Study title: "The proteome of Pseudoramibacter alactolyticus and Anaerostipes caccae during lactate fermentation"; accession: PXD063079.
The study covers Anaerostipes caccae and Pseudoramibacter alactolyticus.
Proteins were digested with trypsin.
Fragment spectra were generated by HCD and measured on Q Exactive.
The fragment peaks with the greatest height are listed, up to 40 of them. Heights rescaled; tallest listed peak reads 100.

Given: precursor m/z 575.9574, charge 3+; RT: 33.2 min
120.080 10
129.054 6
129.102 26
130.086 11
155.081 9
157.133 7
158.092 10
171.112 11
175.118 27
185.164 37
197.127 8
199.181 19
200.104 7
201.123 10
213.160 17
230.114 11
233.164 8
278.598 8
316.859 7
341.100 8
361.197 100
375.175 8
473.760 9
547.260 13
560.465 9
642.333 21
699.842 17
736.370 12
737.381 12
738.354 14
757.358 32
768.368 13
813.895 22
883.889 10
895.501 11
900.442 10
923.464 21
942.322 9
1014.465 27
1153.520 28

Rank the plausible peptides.
VLDDLRPSAPDADWR - 99%

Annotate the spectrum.
361.197: y2 | 185.164: a2 | 757.358: y13++ | 1153.520: y10-NH3 | 175.118: y1 | 1014.465: y9 | 813.895: y14++ | 642.333: y11++ | 699.842: y12++ | 213.160: b2 | 547.260: y4 | 158.092: y1-NH3